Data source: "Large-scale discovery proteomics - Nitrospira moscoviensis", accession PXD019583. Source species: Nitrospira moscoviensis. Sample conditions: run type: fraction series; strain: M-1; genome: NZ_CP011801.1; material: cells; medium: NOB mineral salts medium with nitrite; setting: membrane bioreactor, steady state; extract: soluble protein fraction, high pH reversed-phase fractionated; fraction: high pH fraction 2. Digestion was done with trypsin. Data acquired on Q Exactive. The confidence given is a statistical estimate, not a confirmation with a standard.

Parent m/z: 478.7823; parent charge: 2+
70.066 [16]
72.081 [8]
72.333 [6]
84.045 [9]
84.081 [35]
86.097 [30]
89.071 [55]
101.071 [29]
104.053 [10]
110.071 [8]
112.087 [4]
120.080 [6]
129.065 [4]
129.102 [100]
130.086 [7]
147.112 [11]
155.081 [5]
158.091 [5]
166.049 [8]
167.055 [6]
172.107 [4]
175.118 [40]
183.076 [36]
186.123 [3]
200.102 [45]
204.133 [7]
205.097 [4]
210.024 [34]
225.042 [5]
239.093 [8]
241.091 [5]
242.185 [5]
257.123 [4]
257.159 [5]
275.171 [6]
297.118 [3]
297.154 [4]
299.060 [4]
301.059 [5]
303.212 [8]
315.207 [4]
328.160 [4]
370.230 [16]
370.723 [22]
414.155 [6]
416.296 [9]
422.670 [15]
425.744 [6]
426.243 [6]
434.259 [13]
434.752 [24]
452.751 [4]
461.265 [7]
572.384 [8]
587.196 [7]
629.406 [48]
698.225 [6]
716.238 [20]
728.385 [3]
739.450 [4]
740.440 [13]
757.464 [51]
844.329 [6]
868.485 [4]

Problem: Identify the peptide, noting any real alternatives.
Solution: AQQGGVLKR (99%)

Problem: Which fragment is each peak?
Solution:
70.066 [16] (?)
72.081 [8] (imm(V))
72.333 [6] (?)
84.045 [9] (imm(Q-NH3))
84.081 [35] (imm(K-NH3))
86.097 [30] (imm(L/I))
89.071 [55] (?)
101.071 [29] (imm(Q))
104.053 [10] (?)
110.071 [8] (?)
112.087 [4] (imm(R-NH3))
120.080 [6] (?)
129.065 [4] (?)
129.102 [100] (?)
130.086 [7] (?)
147.112 [11] (?)
155.081 [5] (?)
158.091 [5] (y1-NH3)
166.049 [8] (?)
167.055 [6] (?)
172.107 [4] (a2)
175.118 [40] (y1)
183.076 [36] (b2-NH3)
186.123 [3] (?)
200.102 [45] (b2)
204.133 [7] (?)
205.097 [4] (?)
210.024 [34] (?)
225.042 [5] (?)
239.093 [8] (?)
241.091 [5] (?)
242.185 [5] (internal LK)
257.123 [4] (internal QQ)
257.159 [5] (?)
275.171 [6] (?)
297.118 [3] (?)
297.154 [4] (?)
299.060 [4] (?)
301.059 [5] (?)
303.212 [8] (y2)
315.207 [4] (y6++)
328.160 [4] (b3)
370.230 [16] (?)
370.723 [22] (y7-NH3++)
414.155 [6] (?)
416.296 [9] (y3)
422.670 [15] (?)
425.744 [6] (?)
426.243 [6] (?)
434.259 [13] (?)
434.752 [24] (y8-NH3++)
452.751 [4] (?)
461.265 [7] (?)
572.384 [8] (y5)
587.196 [7] (?)
629.406 [48] (y6)
698.225 [6] (?)
716.238 [20] (?)
728.385 [3] (?)
739.450 [4] (?)
740.440 [13] (y7-NH3)
757.464 [51] (y7)
844.329 [6] (?)
868.485 [4] (?)

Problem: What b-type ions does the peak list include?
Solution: b2 and b3.

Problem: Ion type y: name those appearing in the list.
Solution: y1, y2, y3, y5, y6 and y7.

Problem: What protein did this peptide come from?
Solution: Riboflavin biosynthesis protein RibBA (ribBA, A0A0K2G9V5), residues 134 to 142.